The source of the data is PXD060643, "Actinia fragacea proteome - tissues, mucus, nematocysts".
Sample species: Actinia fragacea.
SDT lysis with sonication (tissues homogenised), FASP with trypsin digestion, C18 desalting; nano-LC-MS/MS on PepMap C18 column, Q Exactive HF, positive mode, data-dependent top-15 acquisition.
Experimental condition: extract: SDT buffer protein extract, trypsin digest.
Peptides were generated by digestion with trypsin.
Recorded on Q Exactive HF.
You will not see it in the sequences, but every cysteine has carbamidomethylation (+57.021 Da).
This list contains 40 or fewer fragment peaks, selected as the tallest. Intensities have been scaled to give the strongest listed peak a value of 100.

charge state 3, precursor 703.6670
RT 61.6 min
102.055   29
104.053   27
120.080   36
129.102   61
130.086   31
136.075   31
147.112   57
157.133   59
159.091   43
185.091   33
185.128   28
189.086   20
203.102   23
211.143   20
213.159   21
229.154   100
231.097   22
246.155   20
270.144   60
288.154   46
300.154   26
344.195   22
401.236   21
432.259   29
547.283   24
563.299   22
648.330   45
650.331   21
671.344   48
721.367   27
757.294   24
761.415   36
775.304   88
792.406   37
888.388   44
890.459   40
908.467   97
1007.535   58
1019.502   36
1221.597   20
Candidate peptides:
  DTDKDEAITTEELTDWVK (prob. 99%)
Mods: none; Explained intensity: 58%; Cleavages seen: 9 of 17; Source protein: Reticulocalbin-3 (LOC116294961, A0A6P8HQ76); Position in protein: 82-99; Neutral mass: 2107.979 Da; Peptide ends: one end was not made by the enzyme; Stretches of unproven order: D1-A7, W16-V17
Fragment assignments: {"102.055": "immonium E", "129.102": "y1-H2O", "130.086": "y1-NH3", "147.112": "y1", "157.133": "int AI-CO", "159.091": "immonium W", "185.091": "int TT-H2O", "185.128": "int AI", "189.086": "a2", "203.102": "int TT", "229.154": "y2-NH3", "231.097": "int TE", "432.259": "y3", "547.283": "y4", "648.330": "y5", "757.294": "b7-H2O", "761.415": "y6", "775.304": "b7", "888.388": "b8", "890.459": "y7", "1019.502": "y8", "1221.597": "y10"}